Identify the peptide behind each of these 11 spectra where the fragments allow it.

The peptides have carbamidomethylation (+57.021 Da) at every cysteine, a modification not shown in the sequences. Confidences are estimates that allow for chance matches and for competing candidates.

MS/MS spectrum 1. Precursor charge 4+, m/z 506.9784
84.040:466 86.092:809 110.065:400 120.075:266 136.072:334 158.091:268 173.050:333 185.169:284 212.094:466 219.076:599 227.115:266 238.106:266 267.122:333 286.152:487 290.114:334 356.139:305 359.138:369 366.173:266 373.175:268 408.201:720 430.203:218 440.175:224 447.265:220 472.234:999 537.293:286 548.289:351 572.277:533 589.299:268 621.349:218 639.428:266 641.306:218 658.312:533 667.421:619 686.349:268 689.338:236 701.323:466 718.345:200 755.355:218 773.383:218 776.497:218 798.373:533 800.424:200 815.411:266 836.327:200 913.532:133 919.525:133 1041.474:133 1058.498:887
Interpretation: GTAM(+15.99)AYDQIDGAPEERER
Reliability: very likely, 90%
Bonds covered: 5 of 17
Protein: Elongation factor Tu (tuf, P33166)
Interpreted peaks:
| m/z | ion |
|---|---|
| 589.30 | y(4)+ |
| 718.35 | y(5)+ +E |
| 815.41 | y(6)+ +P |
| 408.20 | y(6)++ |
| 472.23 | y(8)++ +GA |
| 1058.50 | y(9)+ +D |
| 158.09 | y(1)-NH3+ |
| 286.15 | y(2)-H2O+ |
| 572.28 | y(4)-NH3+ |
| 701.32 | y(5)-NH3+ |
| 798.37 | y(6)-NH3+ |
| 1041.47 | y(9)-NH3+ |
| 641.31 | y(11)-H2O++ |
| 359.14 | b(4)-H2O+ |
| 836.33 | b(8)-H2O+ |

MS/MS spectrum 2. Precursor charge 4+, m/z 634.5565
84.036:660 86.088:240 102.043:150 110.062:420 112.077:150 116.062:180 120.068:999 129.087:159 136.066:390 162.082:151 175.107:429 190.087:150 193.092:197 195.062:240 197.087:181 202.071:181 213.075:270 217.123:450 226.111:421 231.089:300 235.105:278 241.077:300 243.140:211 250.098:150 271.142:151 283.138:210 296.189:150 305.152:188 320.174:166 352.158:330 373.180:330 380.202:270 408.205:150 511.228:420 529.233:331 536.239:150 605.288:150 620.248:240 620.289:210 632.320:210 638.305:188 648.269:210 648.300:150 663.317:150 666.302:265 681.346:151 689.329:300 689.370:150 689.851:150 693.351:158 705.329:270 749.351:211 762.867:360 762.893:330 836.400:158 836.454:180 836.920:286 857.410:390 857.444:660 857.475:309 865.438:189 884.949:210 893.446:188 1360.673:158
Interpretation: EEGGRHTPFFSNYRPQFYFR
Reliability: very likely, 90%
Bonds covered: 8 of 19
Protein: Elongation factor Tu (tuf, P33166)
Interpreted peaks:
| m/z | ion |
|---|---|
| 632.32 | y(4)+ |
| 857.44 | y(6)+ +PQ |
| 689.33 | y(10)++ |
| 762.87 | y(11)++ +F |
| 836.40 | y(12)++ +F |
| 884.95 | y(13)++ +P |
| 529.23 | b(5)+ |
| 666.30 | b(6)+ +H |
| 511.23 | b(5)-H2O+ |

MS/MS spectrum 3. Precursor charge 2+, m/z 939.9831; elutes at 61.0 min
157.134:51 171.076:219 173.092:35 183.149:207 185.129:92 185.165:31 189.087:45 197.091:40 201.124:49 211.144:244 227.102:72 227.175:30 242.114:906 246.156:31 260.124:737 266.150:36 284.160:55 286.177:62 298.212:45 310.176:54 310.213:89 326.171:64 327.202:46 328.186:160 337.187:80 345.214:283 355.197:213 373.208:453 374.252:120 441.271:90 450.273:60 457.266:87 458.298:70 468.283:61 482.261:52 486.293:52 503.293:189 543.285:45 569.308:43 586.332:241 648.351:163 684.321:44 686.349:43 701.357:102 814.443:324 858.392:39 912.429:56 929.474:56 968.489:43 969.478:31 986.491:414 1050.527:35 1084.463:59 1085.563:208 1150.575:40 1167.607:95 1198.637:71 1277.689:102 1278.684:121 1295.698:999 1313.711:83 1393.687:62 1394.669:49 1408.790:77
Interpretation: STALLPLVGDIDT(+79.97)ERAK
Reliability: near certain, 99%
Bonds covered: 8 of 16
Protein: RsbT co-antagonist protein RsbRB (rsbRB, O34860)
Interpreted peaks:
| m/z | ion |
|---|---|
| 374.25 | y(3)+ +RAK |
| 503.29 | y(4)+ +E |
| 912.43 | y(7)+ +IDT(+79.97) |
| 1084.46 | y(9)+ +GD |
| 1393.69 | y(12)+ +PLV |
| 189.09 | b(2)+ +ST |
| 260.12 | b(3)+ +A |
| 373.21 | b(4)+ +L |
| 486.29 | b(5)+ +L |
| 201.12 | y(2)-NH3+ |
| 586.33 | y(5)-H3PO4+ |
| 701.36 | y(6)-H3PO4+ |
| 814.44 | y(7)-H3PO4+ |
| 929.47 | y(8)-H3PO4+ |
| 986.49 | y(9)-H3PO4+ |
| 1085.56 | y(10)-H3PO4+ |
| 543.29 | y(10)-H3PO4++ |
| 1198.64 | y(11)-H3PO4+ |
| 1295.70 | y(12)-H3PO4+ |
| 648.35 | y(12)-H3PO4++ |
| 1408.79 | y(13)-H3PO4+ |
| 171.08 | b(2)-H2O+ |
| 242.11 | b(3)-H2O+ |
| 355.20 | b(4)-H2O+ |
| 468.28 | b(5)-H2O+ |
| 1278.68 | b(13)-H3PO4+ |
| 345.21 | a(4)+ |
| 458.30 | a(5)+ |
| 157.13 | int. AL-CO |
| 173.09 | int. TA |
| 183.15 | int. LP-CO |
| 185.13 | int. AL |
| 211.14 | int. LP |
| 227.18 | int. LL |
| 286.18 | int. TAL |
| 298.21 | int. ALL |
| 310.21 | int. PLV |
| 482.26 | int. PLVGD |

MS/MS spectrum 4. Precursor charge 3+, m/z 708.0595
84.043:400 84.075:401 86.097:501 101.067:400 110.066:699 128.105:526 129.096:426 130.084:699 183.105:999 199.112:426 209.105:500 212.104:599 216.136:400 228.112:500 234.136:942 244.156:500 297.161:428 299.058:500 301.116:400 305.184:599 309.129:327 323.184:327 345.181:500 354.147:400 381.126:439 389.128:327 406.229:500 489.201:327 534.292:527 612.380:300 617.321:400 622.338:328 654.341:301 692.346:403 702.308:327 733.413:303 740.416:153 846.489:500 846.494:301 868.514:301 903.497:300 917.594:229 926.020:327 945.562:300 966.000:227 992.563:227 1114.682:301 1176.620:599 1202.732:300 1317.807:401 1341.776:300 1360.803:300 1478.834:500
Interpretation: VTADSGIHARPATVLVQTASK
Reliability: very likely, 90%
Bonds covered: 8 of 20
Protein: Phosphocarrier protein HPr (ptsH, P08877)
Interpreted peaks:
| m/z | ion |
|---|---|
| 305.18 | y(3)+ +ASK |
| 406.23 | y(4)+ +T |
| 534.29 | y(5)+ +Q |
| 1341.78 | y(13)+ |
| 1478.83 | y(14)+ +H |
| 868.51 | y(17)++ +SGI |
| 926.02 | y(18)++ +D |
| 1176.62 | b(12)+ |
| 130.08 | y(1)-NH3+ |
| 216.14 | y(2)-H2O+ |
| 86.10 | Imm-L/I |

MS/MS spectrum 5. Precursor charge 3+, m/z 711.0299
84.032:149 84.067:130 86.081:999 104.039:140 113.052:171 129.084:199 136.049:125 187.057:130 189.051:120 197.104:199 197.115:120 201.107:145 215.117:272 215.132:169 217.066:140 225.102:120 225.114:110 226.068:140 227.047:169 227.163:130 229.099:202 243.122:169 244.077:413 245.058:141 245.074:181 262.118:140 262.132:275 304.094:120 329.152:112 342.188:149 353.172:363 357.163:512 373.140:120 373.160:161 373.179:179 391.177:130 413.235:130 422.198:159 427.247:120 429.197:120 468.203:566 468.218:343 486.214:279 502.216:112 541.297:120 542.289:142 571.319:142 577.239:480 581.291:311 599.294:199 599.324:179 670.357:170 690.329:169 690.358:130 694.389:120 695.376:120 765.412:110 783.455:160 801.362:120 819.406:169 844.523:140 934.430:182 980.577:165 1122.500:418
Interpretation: ELQDIIAILGMDELGEEDK
Reliability: very likely, 90%
Bonds covered: 5 of 18
Protein: ATP synthase subunit beta (atpD, P37809)
Interpreted peaks:
| m/z | ion |
|---|---|
| 262.13 | y(2)+ +DK |
| 391.18 | y(3)+ +E |
| 577.24 | y(5)+ +GE |
| 486.21 | b(4)+ |
| 599.29 | b(5)+ +I |
| 468.20 | b(4)-H2O+ |
| 581.29 | b(5)-H2O+ |
| 765.41 | b(7)-H2O+ |
| 304.09 | int. GMD |
| 413.24 | int. DIIA |

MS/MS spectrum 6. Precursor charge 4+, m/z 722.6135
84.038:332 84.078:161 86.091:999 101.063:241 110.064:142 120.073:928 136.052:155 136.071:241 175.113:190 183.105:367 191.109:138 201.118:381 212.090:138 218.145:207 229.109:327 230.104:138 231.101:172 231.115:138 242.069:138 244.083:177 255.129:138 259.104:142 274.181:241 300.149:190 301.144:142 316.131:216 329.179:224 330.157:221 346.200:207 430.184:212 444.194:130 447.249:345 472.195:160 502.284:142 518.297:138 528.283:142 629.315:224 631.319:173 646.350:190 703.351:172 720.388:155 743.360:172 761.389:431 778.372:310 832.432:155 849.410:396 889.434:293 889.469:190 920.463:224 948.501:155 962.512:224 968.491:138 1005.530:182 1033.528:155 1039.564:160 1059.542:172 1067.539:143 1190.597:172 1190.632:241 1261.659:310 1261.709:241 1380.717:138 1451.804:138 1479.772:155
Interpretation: LDLASYRELEAFAQFGSDLDQATQAK
Reliability: very likely, 90%
Bonds covered: 7 of 25
Protein: ATP synthase subunit alpha (atpA, P37808)
Interpreted peaks:
| m/z | ion |
|---|---|
| 447.25 | y(4)+ |
| 518.30 | y(5)+ +A |
| 646.35 | y(6)+ +Q |
| 761.39 | y(7)+ +D |
| 849.41 | y(16)++ |
| 1190.60 | b(10)+ |
| 1261.66 | b(11)+ +A |
| 631.32 | b(11)++ |
| 1479.77 | b(13)+ +FA |
| 329.18 | y(3)-NH3+ |
| 629.32 | y(6)-NH3+ |
| 743.36 | y(7)-H2O+ |

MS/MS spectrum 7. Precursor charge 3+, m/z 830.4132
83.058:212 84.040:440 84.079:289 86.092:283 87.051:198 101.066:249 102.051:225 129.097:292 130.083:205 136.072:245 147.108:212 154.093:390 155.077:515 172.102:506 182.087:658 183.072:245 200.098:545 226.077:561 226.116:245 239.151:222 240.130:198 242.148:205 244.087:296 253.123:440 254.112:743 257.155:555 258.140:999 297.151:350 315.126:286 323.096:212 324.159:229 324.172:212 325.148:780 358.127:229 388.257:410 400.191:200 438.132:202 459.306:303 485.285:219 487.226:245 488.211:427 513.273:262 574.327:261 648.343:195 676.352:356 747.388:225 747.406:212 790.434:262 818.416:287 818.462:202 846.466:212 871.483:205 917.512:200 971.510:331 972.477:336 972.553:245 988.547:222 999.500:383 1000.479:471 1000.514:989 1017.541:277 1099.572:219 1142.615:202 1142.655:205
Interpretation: QAAAYIRNEVANEENNQDALQK
Reliability: toss-up, 60%
Competing matches: something unlisted (toss-up, 40%)
Interpreted peaks:
| m/z | ion |
|---|---|
| 388.26 | y(3)+ +LQK |
| 574.33 | y(5)+ +DA |
| 258.14 | y(2)-NH3+ |
| 254.11 | b(3)-NH3+ |
| 324.17 | b(4)-H2O+ |
| 325.15 | b(4)-NH3+ |
| 487.23 | b(5)-H2O+ |
| 488.21 | b(5)-NH3+ |
| 999.50 | b(9)-H2O+ |
| 1000.48 | b(9)-NH3+ |
| 1099.57 | b(10)-NH3+ |
| 400.19 | int. RNE |
| 84.08 | Imm-K-NH3 |

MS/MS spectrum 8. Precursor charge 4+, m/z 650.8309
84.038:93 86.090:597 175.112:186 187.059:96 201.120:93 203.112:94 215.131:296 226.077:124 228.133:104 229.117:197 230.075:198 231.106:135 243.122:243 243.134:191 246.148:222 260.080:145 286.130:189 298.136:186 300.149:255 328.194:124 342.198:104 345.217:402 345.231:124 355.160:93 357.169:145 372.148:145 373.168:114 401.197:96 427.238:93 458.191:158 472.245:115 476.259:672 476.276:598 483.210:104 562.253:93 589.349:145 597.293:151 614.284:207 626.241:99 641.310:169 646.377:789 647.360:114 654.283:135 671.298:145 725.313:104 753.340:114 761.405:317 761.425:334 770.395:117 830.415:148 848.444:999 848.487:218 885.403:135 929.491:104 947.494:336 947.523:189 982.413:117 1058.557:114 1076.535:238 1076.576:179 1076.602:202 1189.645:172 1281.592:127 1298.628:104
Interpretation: IENQEGVDNIDAILEVSDGLMVAR
Reliability: near certain, 99%
Bonds covered: 14 of 23
Protein: Pyruvate kinase (pyk, P80885)
Interpreted peaks:
| m/z | ion |
|---|---|
| 345.23 | y(3)+ +VAR |
| 476.26 | y(4)+ +M |
| 589.35 | y(5)+ +L |
| 646.38 | y(6)+ +G |
| 761.41 | y(7)+ +D |
| 848.44 | y(8)+ +S |
| 947.49 | y(9)+ +V |
| 1076.54 | y(10)+ +E |
| 1189.65 | y(11)+ +L |
| 1058.56 | y(20)++ |
| 243.13 | b(2)+ +IE |
| 614.28 | b(5)+ +NQE |
| 671.30 | b(6)+ +G |
| 885.40 | b(8)+ +VD |
| 328.19 | y(3)-NH3+ |
| 830.42 | y(8)-H2O+ |
| 929.49 | y(9)-H2O+ |
| 654.28 | b(6)-NH3+ |
| 753.34 | b(7)-NH3+ |
| 982.41 | b(9)-NH3+ |
| 1281.59 | b(12)-NH3+ |
| 458.19 | int. DNID |

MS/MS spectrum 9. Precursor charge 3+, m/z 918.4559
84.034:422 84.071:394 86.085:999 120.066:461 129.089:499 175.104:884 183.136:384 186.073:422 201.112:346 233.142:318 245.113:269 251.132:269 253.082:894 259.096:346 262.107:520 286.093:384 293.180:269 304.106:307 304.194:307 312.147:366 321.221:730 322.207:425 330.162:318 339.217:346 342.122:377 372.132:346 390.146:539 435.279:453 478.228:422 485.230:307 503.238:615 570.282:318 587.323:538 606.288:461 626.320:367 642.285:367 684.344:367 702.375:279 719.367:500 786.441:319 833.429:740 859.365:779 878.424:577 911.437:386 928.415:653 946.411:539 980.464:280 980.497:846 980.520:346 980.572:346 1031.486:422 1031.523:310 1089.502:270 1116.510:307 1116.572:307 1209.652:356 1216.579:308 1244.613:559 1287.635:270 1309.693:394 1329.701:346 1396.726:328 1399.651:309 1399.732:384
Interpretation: NGSEDRAESIGQLSTDIFNIQTSDR
Reliability: very likely, 90%
Bonds covered: 7 of 24
Protein: Carboxypeptidase 1 (ypwA, P50848)
Interpreted peaks:
| m/z | ion |
|---|---|
| 478.23 | y(4)+ |
| 606.29 | y(5)+ +Q |
| 719.37 | y(6)+ +I |
| 833.43 | y(7)+ +N |
| 980.46 | y(8)+ +F |
| 859.37 | b(8)+ |
| 1116.51 | b(11)+ +SIG |
| 878.42 | b(17)-H2O++ |

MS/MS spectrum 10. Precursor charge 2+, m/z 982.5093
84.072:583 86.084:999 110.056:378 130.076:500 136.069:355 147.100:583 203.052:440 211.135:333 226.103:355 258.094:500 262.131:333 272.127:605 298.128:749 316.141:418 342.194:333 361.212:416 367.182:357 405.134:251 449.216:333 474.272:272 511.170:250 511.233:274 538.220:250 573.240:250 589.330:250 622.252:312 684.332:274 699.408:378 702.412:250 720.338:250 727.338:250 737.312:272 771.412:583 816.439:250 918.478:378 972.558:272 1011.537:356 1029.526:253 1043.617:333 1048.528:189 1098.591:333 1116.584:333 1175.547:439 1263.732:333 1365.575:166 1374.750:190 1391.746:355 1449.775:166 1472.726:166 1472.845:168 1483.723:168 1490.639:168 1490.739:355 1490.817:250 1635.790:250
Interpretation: DSLQEFSNANRLDLVDK
Reliability: very likely, 90%
Bonds covered: 5 of 16
Protein: Uncharacterized protein YqeY (yqeY, P54464)
Interpreted peaks:
| m/z | ion |
|---|---|
| 361.21 | y(3)+ +VDK |
| 589.33 | y(5)+ +DL |
| 702.41 | y(6)+ +L |
| 972.56 | y(8)+ +NR |
| 1391.75 | y(12)+ |

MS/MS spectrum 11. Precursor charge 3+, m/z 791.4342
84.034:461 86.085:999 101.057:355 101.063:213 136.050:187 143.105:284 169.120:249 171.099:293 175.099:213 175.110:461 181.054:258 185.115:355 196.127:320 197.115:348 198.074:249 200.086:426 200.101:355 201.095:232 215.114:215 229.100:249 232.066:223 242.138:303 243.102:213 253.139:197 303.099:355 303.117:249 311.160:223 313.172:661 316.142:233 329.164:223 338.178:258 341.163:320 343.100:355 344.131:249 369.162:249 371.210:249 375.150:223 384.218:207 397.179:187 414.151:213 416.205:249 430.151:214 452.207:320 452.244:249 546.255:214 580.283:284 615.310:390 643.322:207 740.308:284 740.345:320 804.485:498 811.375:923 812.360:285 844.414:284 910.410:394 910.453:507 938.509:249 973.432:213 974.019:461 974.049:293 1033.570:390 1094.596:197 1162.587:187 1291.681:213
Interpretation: LAQLAVESIREEGGDAQFIAVR
Reliability: toss-up, 60%
Competing matches: something unlisted (toss-up, 40%)
Interpreted peaks:
| m/z | ion |
|---|---|
| 804.49 | y(7)+ |
| 1162.59 | y(11)+ |
| 974.02 | y(18)++ |

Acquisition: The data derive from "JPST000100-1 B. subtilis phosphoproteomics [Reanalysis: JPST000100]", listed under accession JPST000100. Source species: Bacillus subtilis. Bacterial protein digestion, phosphopeptide enrichment, LC-MS/MS on a TripleTOF 5600. Protein cleavage by trypsin. What were the spectra measured on? TripleTOF 5600.